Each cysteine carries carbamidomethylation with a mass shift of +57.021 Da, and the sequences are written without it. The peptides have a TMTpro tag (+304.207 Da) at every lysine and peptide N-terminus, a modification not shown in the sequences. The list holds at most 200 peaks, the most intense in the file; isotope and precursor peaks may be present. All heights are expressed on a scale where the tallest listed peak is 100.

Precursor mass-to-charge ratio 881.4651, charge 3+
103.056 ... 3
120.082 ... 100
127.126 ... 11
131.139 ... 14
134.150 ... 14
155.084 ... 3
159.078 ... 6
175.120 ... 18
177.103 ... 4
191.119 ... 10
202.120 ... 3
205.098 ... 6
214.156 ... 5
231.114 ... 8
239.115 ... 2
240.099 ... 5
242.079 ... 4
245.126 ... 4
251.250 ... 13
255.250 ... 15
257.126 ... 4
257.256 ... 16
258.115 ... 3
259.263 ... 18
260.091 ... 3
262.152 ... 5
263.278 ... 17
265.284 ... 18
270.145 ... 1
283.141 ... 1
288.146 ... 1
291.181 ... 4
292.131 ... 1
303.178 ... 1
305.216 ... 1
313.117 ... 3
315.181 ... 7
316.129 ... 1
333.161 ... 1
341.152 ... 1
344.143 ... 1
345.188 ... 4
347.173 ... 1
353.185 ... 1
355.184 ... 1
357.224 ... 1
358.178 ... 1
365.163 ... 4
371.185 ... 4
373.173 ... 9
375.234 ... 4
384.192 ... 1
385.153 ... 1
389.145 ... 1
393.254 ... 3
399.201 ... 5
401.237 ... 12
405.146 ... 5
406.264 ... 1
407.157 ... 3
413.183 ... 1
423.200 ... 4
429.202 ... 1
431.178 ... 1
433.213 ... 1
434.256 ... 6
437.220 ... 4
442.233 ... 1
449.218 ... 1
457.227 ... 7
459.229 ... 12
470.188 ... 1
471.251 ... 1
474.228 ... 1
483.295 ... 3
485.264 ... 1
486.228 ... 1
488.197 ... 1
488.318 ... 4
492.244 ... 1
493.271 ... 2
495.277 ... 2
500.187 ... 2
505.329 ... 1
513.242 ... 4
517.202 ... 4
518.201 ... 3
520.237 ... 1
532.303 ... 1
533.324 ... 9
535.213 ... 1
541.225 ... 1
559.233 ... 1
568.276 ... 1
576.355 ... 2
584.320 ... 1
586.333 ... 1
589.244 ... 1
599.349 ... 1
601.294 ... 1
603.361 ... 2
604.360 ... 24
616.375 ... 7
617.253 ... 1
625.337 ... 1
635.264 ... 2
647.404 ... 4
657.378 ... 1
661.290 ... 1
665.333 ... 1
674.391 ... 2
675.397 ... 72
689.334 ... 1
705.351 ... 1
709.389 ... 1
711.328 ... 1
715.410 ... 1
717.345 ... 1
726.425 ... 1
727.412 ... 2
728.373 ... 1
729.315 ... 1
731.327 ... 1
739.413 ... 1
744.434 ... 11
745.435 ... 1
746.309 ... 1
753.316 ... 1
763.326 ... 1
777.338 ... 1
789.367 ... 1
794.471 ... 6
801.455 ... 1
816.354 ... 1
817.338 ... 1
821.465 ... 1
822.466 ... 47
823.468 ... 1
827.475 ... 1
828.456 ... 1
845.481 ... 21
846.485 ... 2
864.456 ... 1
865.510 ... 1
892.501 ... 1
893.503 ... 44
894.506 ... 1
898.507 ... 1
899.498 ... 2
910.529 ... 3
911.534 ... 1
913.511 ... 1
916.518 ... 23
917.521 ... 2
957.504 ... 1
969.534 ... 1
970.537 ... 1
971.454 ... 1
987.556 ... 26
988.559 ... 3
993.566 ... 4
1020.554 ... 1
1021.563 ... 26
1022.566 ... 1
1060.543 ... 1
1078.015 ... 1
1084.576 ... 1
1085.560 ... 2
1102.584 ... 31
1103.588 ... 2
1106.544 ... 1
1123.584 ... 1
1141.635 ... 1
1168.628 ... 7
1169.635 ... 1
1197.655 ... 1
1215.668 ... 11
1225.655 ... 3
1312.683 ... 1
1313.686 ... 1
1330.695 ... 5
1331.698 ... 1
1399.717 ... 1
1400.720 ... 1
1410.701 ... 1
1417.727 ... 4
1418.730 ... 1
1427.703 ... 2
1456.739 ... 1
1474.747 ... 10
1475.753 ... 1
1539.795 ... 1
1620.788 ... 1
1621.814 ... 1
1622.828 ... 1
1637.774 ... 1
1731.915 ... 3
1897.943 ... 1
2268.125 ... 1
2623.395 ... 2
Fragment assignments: imm. F at 120.082 | reporter at 127.126 | reporter at 131.139 | reporter at 134.150 | y1 at 175.120 | internal FG-CO at 177.103 | internal FG at 205.098 | y2-NH3 at 245.126 | internal QQ at 257.126 | y2 at 262.152 | internal FGS at 292.131 | tag ion at 305.216 | internal DLD at 344.143 | internal FAQ at 347.173 | y3-H2O at 357.224 | internal GSDL at 373.173 | y3 at 375.234 | a1 at 406.264 | internal FGSD at 407.157 | internal SDLD at 431.178 | b1 at 434.256 | internal QQLL at 483.295 | y4 at 488.318 | a2 at 505.329 | b2 at 533.324 | y5-NH3 at 599.349 | b3 at 604.360 | y5 at 616.375 | a4 at 647.404 | b4 at 675.397 | y6-H2O at 726.425 | y6-NH3 at 727.412 | y6 at 744.434 | y6 iso1 at 745.435 | a5 at 794.471 | b5 at 822.466 | b5 iso1 at 823.468 | y7-H2O at 827.475 | y7-NH3 at 828.456 | y7 at 845.481 | y7 iso1 at 846.485 | a6 at 865.510 | b6 at 893.503 | b6 iso1 at 894.506 | y8-H2O at 898.507 | y8-NH3 at 899.498 | y8 at 916.518 | y8 iso1 at 917.521 | y9 at 987.556 | y9 iso1 at 988.559 | a7 at 993.566 | b7 at 1021.563 | b7 iso1 at 1022.566 | y10-H2O at 1084.576 | y10-NH3 at 1085.560 | y10 at 1102.584 | y10 iso1 at 1103.588 | b8 at 1168.628 | b8 iso1 at 1169.635 | y11-H2O at 1197.655 | y11 at 1215.668 | b9 at 1225.655 | b10 at 1312.683 | b10 iso1 at 1313.686 | y12 at 1330.695 | y12 iso1 at 1331.698 | y13-H2O at 1399.717 | y13-H2O iso1 at 1400.720 | y13 at 1417.727 | y13 iso1 at 1418.730 | b11 at 1427.703 | y14-H2O at 1456.739 | y14 at 1474.747 | y14 iso1 at 1475.753 | y15 at 1621.814 | y15 iso1 at 1622.828 | b19 at 2268.125
Likeliest peptide: EVAAFAQFGSDLDAATQQLLSR
Certainty: 99%
PTMs: only the fixed ones; Elemental formula: C110[13C]7H185N29[15N]2O38; Precursor mass error: +2.4 ppm; Intensity explained: 67%; Observed mass: 2641.373 Da; Order not fixed by the main ion series: none

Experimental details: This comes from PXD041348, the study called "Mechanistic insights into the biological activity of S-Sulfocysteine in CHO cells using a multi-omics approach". Sample origin: Cricetulus griseus. The proteins were cleaved with trypsin. Spectra were acquired on timsTOF Pro.